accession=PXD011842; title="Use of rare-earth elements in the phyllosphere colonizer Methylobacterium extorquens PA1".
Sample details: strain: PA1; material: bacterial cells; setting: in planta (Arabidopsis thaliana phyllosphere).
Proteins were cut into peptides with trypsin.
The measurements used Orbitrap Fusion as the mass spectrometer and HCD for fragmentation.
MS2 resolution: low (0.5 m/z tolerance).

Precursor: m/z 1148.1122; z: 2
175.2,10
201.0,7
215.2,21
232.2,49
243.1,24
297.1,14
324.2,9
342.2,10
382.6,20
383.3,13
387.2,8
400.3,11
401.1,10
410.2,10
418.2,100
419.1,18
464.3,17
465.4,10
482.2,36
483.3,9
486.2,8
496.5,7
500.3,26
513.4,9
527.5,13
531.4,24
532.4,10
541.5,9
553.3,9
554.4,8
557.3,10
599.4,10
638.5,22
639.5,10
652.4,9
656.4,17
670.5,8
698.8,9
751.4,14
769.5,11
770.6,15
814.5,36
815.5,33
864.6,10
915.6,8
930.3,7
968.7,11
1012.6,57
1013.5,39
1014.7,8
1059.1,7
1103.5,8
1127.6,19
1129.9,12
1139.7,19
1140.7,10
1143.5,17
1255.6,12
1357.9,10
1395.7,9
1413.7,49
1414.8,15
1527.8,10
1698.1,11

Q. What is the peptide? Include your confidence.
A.
- EIVTGVGILGTQDPTPWIWGR - 99%

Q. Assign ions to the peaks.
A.
mz,ion
175.2,y1 +R
232.2,y2 +G
418.2,y3 +W
531.4,y4 +I
814.5,y6 +PW
915.6,y7 +T
1012.6,y8 +P
1127.6,y9 +D
1255.6,y10 +Q
1413.7,y12 +GT
243.1,b2 +EI
342.2,b3 +V
500.3,b5 +TG
599.4,b6 +V
656.4,b7 +G
769.5,b8 +I
400.3,y3-H2O
513.4,y4-H2O
1395.7,y12-H2O
968.7,y18-H2O++
324.2,b3-H2O
482.2,b5-H2O
638.5,b7-H2O
751.4,b8-H2O
864.6,b9-H2O
215.2,a2 or y2-NH3
419.1,y3 M+1
483.3,b5-H2O M+1
532.4,y4 M+1
639.5,b7-H2O M+1
1013.5,y8 M+1
1414.8,y12 M+1

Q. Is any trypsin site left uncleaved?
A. No missed cleavages.

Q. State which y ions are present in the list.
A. y1, y2, y3, y4, y6, y7, y8, y9, y10 and y12.

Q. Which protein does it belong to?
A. Cyclase dehydrase (BK022_12760, A0A1S1P056), residues 73 to 93 (shared; other genes: 1).

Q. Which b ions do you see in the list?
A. b2, b3, b5, b6, b7 and b8.